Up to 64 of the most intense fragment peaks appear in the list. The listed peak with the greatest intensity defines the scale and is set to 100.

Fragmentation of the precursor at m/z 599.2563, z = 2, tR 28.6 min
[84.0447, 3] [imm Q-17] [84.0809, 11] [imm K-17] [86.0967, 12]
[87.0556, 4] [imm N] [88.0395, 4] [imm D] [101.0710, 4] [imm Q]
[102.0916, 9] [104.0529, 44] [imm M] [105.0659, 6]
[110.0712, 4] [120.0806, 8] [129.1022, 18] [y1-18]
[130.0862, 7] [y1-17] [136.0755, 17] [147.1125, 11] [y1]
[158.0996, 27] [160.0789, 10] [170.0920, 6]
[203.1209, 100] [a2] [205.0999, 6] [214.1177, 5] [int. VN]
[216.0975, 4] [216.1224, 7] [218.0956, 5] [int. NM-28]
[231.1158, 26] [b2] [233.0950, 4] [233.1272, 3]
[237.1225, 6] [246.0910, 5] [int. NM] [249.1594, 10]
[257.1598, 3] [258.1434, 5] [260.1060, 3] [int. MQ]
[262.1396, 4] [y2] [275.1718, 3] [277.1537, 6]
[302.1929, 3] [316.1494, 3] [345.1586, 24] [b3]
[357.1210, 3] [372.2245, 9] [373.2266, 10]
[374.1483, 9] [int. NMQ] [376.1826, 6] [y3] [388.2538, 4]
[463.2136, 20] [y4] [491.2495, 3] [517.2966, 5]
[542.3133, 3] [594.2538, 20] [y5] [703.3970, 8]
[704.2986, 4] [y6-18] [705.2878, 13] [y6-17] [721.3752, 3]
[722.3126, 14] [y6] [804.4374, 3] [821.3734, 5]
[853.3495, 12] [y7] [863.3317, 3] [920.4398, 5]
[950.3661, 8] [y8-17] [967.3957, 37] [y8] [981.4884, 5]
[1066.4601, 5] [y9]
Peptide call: MVNMQMSNDK (99%)
Molecular formula: C46H80N14O17S3; Calculated monoisotopic mass: 1196.4988 Da; Mass error: -0.6 ppm; Bond coverage: 9 of 9; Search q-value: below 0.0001; Measured neutral mass: 1196.498 Da

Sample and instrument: Sample: Maribacter sp. MAR_2009_72. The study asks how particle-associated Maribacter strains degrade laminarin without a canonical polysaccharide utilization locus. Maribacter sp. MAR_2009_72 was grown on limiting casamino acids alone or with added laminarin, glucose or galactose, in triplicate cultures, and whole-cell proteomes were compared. Experimental condition: strain: MAR_2009_72 (DSM 29384); material: cells; medium: HaHa_100V with 0.3 g/L casamino acids; treatment: galactose; dose: 2 g/L; time: harvest at OD600 0.25. The peptides come from proteins digested with trypsin. Instrument: Q Exactive HF, HCD.